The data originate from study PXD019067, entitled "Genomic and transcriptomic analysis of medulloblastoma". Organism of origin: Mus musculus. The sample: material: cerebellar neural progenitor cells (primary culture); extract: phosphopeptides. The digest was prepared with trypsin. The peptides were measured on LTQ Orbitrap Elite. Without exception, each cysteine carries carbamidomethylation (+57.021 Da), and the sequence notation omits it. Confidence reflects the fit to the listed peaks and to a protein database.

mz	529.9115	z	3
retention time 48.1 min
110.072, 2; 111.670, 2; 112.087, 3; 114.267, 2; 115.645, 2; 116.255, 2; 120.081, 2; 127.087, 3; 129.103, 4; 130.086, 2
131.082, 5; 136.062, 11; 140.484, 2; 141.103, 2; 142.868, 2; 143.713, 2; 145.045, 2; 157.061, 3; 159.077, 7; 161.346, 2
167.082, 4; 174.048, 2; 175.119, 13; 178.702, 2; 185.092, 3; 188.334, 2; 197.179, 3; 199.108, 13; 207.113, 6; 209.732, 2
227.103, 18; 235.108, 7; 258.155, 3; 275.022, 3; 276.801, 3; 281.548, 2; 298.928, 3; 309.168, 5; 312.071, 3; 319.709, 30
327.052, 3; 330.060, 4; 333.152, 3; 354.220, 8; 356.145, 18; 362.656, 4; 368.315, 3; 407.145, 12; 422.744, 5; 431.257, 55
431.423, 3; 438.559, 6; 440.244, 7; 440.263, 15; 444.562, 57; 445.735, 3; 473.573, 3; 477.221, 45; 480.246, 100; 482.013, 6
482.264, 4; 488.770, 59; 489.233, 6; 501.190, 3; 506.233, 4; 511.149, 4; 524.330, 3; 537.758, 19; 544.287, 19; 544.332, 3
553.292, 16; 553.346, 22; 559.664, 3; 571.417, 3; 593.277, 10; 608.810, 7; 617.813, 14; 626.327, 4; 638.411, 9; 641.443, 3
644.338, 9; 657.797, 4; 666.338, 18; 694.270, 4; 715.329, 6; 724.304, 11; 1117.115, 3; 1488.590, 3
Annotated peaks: y9-H3PO4++ = 488.770 | y12+++ = 477.221 | y5++ = 319.709 | y9++ = 537.758 | y12-H3PO4++ = 666.338 | internal PEE = 356.145 | y10-H3PO4++ = 553.292 | y11-H3PO4++ = 617.813 | y1 = 175.119 | y10-H2O++ = 593.277 | y5 = 638.411 | y6-H3PO4++ = 354.220 | b2 = 159.077 | y8-H3PO4++ = 440.244 | y8++ = 489.233 | y12++ = 715.329 | a2 = 131.082 | y13+++ = 506.233 | y11-H2O++ = 657.797 | immonium R-NH3 = 112.087 | y4-NH3 = 524.330
ID: ASPEEPGDS[+79.9663]PPLRR
Confidence: 99%
Also possible: none found
Modifications: phosphorylation on S9
Molecular formula: C63H103N20O26P
Monoisotopic mass: 1586.7090 Da
Precursor error: +2.3 ppm
Intensity explained: 37%
Cleavages seen: 6 of 13
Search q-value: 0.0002
Organism: Mus musculus
Order not shown by the fragments: P3-E5, G7-S9, P10-R13